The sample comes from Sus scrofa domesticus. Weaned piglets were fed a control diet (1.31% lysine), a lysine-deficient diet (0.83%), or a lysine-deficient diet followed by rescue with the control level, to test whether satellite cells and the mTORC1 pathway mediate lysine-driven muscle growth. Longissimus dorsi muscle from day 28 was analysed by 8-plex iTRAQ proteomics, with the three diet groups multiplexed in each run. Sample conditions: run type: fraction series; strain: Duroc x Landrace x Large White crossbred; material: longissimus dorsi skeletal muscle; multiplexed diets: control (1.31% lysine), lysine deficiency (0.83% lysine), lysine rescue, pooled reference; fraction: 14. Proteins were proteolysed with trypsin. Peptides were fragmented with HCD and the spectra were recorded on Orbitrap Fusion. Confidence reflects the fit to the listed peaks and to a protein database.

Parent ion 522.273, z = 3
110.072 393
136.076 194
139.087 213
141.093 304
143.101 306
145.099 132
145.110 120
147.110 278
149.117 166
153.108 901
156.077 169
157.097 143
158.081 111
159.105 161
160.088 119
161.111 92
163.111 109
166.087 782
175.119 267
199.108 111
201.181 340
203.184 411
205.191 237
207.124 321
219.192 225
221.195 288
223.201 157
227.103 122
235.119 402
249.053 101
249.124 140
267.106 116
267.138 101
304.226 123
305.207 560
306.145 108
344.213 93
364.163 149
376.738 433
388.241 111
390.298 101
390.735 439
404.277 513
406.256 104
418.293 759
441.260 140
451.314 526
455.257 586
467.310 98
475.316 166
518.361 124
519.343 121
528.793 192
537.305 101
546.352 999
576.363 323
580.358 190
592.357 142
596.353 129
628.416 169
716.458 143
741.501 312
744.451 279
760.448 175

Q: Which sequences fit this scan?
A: (+304.21)-LQPHEFQGGTF [0.99]

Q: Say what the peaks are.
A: 110.072 -> imm. H; 166.087 -> y1; 249.124 -> y2-H2O; 267.138 -> y2; 306.145 -> y3-H2O; 364.163 -> internal PHE; 390.298 -> a1; 390.735 -> b4^2; 418.293 -> b1; 455.257 -> b5^2; 518.361 -> a2; 528.793 -> b6^2; 546.352 -> b2

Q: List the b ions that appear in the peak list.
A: b1, b2, b4, b5 and b6.